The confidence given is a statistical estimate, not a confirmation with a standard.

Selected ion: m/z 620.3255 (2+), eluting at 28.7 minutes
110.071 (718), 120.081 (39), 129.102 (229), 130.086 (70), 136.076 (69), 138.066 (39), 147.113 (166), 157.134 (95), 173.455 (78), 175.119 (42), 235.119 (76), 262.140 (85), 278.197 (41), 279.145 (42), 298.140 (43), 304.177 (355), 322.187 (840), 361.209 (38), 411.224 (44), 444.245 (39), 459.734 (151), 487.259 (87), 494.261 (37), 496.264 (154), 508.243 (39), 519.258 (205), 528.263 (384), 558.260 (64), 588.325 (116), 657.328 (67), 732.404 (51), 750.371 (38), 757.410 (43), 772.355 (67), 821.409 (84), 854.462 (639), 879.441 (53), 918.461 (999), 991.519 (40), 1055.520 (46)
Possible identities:
1. AIHPAELM(+15.99)VDK [0.99]
PTMs: oxidation on M8
Chemical formula: C54H90N14O17S
Calculated monoisotopic mass: 1238.6329 Da
Mass error: +2.9 ppm
Intensity explained: 92%
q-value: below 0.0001
Protein's organism: Sulfurospirillum multivorans
Observed mass: 1238.636 Da
Stretches of unproven order: A1-I2, E6-L7
Peak labels: 110.071 immonium H, 129.102 y1-H2O, 130.086 y1-NH3, 147.113 y1, 157.134 a2, 235.119 internal HP, 262.140 y2, 298.140 internal PAE, 304.177 b3-H2O, 322.187 b3, 361.209 y3, 411.224 internal PAEL, 444.245 y4-CH4SO, 459.734 y8²⁺, 496.264 y9-CH4SO²⁺, 508.243 y4, 519.258 y9-H2O²⁺, 528.263 y9²⁺, 558.260 internal PAELM(+15.99), 588.325 precursor-CH4SO²⁺, 657.328 internal PAELM(+15.99)V, 732.404 b7, 750.371 y6, 757.410 y7-CH4SO, 821.409 y7, 854.462 y8-CH4SO, 879.441 b8, 918.461 y8, 991.519 y9-CH4SO, 1055.520 y9

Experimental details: Species in the dataset: Sulfurospirillum multivorans and Sulfurospirillum cavolei NBRC 109482. Sample details: material: cells; extract: crude extract, short SDS gel cleanup. Digestion of the proteins employed trypsin. Data were collected with HCD fragmentation on Orbitrap Fusion.